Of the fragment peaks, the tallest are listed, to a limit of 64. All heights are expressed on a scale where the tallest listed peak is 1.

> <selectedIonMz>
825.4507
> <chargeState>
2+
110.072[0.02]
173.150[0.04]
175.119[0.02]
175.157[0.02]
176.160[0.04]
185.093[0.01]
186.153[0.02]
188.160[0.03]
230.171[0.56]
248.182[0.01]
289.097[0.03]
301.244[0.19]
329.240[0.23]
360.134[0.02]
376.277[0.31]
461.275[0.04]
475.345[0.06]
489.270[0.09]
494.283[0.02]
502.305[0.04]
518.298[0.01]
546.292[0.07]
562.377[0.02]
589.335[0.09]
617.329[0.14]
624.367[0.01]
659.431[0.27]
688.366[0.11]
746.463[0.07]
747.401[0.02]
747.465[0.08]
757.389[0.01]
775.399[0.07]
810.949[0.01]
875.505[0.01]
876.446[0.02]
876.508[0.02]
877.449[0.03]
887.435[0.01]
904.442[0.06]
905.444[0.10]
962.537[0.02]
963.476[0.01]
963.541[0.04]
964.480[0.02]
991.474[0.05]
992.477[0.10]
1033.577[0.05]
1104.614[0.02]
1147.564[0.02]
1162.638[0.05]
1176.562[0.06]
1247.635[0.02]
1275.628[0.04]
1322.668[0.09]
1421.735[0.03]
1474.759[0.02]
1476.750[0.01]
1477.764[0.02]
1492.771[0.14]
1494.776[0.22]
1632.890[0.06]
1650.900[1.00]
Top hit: (+229.16)-VC(+57.02)GAASESPSVK(+229.16), 99%
Modifications: a TMT 6/10/11-plex tag on the N-terminus, carbamidomethylation on C2 and a TMT 6/10/11-plex tag on K12
Formula: C64[13C]8H122N16[15N]2O23S
Calculated monoisotopic mass: 1648.8860 Da
Mass error: +0.5 ppm
Organism: Homo sapiens
Measured neutral mass: 1648.887 Da
Ions assigned: 376.277 (y(1) +K(+229.16)) | 475.345 (y(2) +V) | 562.377 (y(3) +S) | 659.431 (y(4) +P) | 746.463 (y(5) +S) | 875.505 (y(6) +E) | 962.537 (y(7) +S) | 1033.577 (y(8) +A) | 1104.614 (y(9) +A) | 329.240 (b(1) +(+229.16)-V) | 489.270 (b(2) +C(+57.02)) | 546.292 (b(3) +G) | 617.329 (b(4) +A) | 688.366 (b(5) +A) | 775.399 (b(6) +S) | 904.442 (b(7) +E) | 991.474 (b(8) +S) | 757.389 (b(6)-H2O) | 301.244 (a(1)) | 461.275 (a(2)) | 518.298 (a(3)) | 589.335 (a(4)) | 747.401 (a(6)) | 876.446 (a(7)) | 963.476 (a(8)) | 289.097 (internal C(+57.02)GA) | 360.134 (internal C(+57.02)GAA) | 230.171 (whole tag)

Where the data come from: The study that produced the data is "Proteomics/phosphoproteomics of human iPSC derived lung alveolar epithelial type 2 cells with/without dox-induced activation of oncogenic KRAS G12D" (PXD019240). The material is from Homo sapiens. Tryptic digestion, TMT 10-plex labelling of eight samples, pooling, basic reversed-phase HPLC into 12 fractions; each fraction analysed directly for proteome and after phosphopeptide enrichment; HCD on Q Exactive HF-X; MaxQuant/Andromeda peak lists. Proteins were cut into peptides with trypsin. The mass spectrometer used for acquisition was Q Exactive HF-X. The software merged each recognised isotope cluster into one peak at charge 1.